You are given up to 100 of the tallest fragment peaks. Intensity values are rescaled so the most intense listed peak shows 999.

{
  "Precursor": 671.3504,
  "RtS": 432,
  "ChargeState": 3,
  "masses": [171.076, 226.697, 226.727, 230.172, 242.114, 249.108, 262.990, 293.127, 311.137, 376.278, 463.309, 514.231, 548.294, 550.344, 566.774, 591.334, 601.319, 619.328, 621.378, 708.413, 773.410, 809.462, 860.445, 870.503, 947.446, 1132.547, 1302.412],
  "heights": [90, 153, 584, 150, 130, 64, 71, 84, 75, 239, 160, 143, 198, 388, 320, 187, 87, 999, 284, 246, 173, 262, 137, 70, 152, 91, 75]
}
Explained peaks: 376.278: y1 +K(tmt), 463.309: y2 +S, 550.344: y3 +S, 621.378: y4 +A, 708.413: y5 +S, 809.462: y6 +T, 548.294: b4, 619.328: b5 +A, 773.410: b7 +PG, 860.445: b8 +S, 1132.547: b11 +SNA, 601.319: b5-H2O, 591.334: a5, 242.114: int(PGS), 514.231: int(PGSSNA), 230.172: whole tag
Best match: (tmt)-SSGSAPGSSNAATSASSK(tmt)
Chance of being right: 0.90
Competing matches: none close
Precursor error: +3.5 ppm; Share of listed intensity explained: 69%; Cleavages seen: 11 of 17; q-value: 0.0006; Observed mass: 2011.029 Da; Residues the ladder does not order: S1-S4, P6-G7, S9-A11

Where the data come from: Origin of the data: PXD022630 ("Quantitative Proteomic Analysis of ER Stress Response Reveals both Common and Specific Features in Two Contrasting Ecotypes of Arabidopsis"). In terms of species, the sample is from Arabidopsis thaliana. Sample conditions: material: whole seedlings. Cleavage enzyme: trypsin. Fragmentation: HCD; instrument: Q Exactive.